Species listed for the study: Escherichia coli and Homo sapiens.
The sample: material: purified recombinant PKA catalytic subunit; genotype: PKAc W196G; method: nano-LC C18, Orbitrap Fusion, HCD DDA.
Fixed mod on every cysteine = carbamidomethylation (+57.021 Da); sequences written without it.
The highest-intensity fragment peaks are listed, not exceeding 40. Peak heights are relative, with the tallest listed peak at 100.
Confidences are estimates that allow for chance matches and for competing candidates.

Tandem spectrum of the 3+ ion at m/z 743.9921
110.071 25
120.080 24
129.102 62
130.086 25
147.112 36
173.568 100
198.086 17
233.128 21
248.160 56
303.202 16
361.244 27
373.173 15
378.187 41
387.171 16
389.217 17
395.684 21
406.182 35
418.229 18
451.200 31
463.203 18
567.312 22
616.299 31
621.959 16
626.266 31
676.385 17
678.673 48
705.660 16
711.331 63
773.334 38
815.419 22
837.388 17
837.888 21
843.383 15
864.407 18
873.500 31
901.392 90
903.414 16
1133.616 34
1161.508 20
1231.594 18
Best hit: GS[Phospho]AAHGYFQPYKS[Phospho]LSDITK (75%) or GS[Phospho]AAHGYFQPYKSLS[Phospho]DITK (25%)
The peaks do not settle the modification site.
Measured neutral mass: 2228.954 Da
Labelled peaks (first sequence):
* 110.071 = immonium H
* 120.080 = immonium F
* 129.102 = y1-H2O
* 130.086 = y1-NH3
* 147.112 = y1
* 198.086 = b3-H3PO4
* 248.160 = y2
* 361.244 = y3
* 387.171 = b8-H3PO4++
* 389.217 = PYK internal
* 406.182 = b5-H3PO4
* 451.200 = b9-H3PO4++
* 463.203 = b6-H3PO4
* 567.312 = y10-H3PO4++
* 616.299 = y10++
* 626.266 = b7-H3PO4
* 676.385 = y6
* 711.331 = precursor-H3PO4+++
* 773.334 = b8-H3PO4
* 843.383 = y7
* 873.500 = y8-H3PO4
* 901.392 = b9-H3PO4
* 1133.616 = y10-H3PO4
* 1161.508 = b11-H3PO4
* 1231.594 = y10